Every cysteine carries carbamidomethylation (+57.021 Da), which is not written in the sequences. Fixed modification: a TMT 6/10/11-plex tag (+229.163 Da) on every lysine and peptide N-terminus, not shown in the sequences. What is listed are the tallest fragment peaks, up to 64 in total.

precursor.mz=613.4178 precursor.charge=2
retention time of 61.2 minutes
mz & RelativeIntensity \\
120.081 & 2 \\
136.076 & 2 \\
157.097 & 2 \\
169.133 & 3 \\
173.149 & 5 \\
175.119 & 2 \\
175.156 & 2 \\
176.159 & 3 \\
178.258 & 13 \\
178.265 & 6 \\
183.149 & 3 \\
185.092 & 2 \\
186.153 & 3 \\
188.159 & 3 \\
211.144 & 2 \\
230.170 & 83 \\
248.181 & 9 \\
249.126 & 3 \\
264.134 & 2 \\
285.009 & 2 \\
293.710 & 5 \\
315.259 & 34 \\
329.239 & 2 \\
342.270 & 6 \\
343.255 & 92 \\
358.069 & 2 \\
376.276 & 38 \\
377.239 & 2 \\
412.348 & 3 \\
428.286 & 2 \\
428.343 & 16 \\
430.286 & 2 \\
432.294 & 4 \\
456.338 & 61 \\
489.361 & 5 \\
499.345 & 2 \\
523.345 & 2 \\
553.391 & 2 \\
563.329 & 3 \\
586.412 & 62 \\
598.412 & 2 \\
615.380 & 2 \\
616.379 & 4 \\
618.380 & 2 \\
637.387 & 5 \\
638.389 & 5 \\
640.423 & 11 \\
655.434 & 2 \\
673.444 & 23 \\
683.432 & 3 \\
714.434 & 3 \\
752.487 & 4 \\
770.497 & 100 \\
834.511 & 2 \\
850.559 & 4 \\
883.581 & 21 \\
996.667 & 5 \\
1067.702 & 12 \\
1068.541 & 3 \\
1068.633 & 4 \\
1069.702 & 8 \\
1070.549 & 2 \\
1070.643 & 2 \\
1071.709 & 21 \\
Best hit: LLPSPLK
Estimated confidence: 99%
Modifications: only the fixed ones
Molecular formula: C53[13C]8H106N10[15N]2O13
Monoisotopic mass: 1224.8211 Da
Matched intensity: 76%
Order taken from the database: none
Peak assignments: 157.10 -> internal-PS-CO, 183.15 -> internal-LP-CO, 185.09 -> internal-PS, 211.14 -> internal-LP, 230.17 -> tag ion, 315.26 -> a1, 343.26 -> b1, 376.28 -> y1, 377.24 -> y5-NH3^2, 428.34 -> a2, 456.34 -> b2, 489.36 -> y2, 553.39 -> b3, 586.41 -> y3, 640.42 -> b4, 655.43 -> y4-H2O, 673.44 -> y4, 752.49 -> y5-H2O, 770.50 -> y5, 850.56 -> b6, 883.58 -> y6

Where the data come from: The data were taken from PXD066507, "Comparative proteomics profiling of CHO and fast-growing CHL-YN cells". This one is from Cricetulus griseus. The sample: tmt channels: CHO-K1-IgG cells, CHL-YN-IgG cells, lung tissue (triplicates); fraction: 23. The protease used was trypsin. The fragmentation method was HCD, and the measurements were made on Orbitrap Fusion Lumos.